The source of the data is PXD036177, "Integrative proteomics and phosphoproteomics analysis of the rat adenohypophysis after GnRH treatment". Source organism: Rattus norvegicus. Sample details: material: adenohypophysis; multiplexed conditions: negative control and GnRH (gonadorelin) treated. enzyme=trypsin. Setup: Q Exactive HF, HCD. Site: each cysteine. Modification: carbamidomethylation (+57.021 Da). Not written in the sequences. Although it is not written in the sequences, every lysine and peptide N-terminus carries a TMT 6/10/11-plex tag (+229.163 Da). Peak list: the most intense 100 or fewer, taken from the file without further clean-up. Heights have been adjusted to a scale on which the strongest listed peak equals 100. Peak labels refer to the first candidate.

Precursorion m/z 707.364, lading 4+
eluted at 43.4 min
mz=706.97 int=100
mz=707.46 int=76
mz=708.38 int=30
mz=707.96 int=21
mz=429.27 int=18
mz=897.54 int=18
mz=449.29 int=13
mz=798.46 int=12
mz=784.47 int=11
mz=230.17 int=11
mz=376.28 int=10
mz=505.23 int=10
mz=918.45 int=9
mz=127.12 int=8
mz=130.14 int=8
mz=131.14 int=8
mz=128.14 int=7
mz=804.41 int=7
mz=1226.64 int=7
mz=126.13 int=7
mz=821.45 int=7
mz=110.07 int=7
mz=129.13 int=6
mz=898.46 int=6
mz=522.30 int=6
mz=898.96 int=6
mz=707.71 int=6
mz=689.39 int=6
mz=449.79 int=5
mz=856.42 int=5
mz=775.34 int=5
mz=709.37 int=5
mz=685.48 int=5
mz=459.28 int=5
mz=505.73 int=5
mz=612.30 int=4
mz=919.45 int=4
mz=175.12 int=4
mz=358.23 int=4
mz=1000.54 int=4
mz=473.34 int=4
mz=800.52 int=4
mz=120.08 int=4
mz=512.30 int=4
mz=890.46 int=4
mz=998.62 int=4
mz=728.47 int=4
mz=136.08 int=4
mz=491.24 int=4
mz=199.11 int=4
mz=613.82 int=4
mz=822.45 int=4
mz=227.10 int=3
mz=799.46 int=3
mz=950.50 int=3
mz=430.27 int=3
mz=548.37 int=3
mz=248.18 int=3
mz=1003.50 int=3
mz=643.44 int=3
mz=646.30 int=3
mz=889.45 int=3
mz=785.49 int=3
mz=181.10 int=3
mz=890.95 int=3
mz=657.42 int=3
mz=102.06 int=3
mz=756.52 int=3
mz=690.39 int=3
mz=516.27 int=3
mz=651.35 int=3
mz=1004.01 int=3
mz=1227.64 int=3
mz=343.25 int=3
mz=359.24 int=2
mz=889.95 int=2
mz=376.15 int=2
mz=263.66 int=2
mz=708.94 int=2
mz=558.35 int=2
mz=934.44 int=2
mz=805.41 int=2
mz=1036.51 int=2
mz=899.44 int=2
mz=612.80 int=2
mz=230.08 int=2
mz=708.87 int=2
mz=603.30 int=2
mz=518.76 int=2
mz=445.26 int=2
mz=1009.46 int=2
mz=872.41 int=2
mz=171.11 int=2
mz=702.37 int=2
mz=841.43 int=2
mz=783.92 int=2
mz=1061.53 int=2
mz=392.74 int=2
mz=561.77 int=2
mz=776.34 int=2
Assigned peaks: no assignments
Putative peptide: unknown
Neutral mass: 2825.427 Da